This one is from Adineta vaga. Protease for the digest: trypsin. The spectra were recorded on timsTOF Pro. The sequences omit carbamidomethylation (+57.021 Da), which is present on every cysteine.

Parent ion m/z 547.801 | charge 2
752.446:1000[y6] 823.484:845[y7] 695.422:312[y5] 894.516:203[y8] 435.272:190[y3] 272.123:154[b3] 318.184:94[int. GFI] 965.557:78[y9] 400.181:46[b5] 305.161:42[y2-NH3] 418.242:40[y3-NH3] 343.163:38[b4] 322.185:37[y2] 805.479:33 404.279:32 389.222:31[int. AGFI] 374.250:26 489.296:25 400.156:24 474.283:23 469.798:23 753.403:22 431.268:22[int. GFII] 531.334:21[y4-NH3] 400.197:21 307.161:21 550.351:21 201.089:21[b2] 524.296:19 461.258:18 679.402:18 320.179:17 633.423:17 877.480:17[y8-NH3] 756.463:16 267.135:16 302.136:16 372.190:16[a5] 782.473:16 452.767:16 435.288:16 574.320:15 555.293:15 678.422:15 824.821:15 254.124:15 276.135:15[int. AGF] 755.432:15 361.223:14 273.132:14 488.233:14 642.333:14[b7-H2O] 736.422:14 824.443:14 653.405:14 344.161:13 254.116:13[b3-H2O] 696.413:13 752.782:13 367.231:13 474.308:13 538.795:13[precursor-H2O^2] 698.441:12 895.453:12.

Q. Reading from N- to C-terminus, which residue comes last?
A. Arginine, symbol R.

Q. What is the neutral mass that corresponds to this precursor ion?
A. Take the m/z, subtract 1.00728, multiply what remains by 2, and you get 1093.587 Da.

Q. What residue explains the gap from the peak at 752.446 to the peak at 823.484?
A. Observed difference: 71.038. Matching residue: alanine (A). Residue mass: 71.037.

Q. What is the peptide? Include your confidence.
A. [Acetyl]-SAAAGFIIFR (high)

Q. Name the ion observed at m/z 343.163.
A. m/z 343.163: b4, the first 4 residues (SAAA), charge 1+.

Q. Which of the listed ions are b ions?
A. b2, b3, b4 and b5.

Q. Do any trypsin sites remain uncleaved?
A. None.

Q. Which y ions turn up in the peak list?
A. y2, y3, y5, y6, y7, y8 and y9.